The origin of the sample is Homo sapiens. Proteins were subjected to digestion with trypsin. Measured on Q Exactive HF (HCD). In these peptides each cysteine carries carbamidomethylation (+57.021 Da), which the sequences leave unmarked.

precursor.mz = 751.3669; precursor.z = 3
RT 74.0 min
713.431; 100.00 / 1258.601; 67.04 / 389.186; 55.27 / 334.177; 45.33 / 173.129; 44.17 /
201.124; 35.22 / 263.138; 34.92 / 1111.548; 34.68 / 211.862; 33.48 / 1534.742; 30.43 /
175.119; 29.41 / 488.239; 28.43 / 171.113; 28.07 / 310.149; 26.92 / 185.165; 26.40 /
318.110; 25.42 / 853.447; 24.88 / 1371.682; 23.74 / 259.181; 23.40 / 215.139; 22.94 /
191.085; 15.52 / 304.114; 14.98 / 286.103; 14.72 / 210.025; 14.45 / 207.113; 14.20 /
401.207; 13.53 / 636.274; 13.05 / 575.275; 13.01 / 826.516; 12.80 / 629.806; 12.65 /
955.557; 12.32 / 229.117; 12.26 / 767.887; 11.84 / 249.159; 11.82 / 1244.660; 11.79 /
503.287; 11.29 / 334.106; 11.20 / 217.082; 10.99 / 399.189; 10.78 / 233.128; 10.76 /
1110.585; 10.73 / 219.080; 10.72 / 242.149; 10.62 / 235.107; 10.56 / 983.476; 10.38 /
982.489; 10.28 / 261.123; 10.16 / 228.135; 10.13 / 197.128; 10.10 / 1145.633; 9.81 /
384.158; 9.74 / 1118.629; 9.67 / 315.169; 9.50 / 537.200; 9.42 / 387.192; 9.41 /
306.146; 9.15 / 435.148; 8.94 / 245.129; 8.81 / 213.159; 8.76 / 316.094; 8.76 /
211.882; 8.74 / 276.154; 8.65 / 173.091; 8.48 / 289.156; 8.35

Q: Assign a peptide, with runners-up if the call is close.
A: MSDTLAVYIFEENHVVQEK 99%

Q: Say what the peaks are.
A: 276.154 y2 +EK, 503.287 y4 +VQ, 853.447 y7 +NHV, 982.489 y8 +E, 1111.548 y9 +E, 1258.601 y10 +F, 629.806 y10^2, 1371.682 y11 +I, 1534.742 y12 +Y, 767.887 y12^2, 219.080 b2 +MS, 334.106 b3 +D, 435.148 b4 +T, 387.192 y3-NH3, 316.094 b3-H2O, 191.085 a2, 286.103 SDT-H2O internal, 304.114 SDT internal, 334.177 AVY internal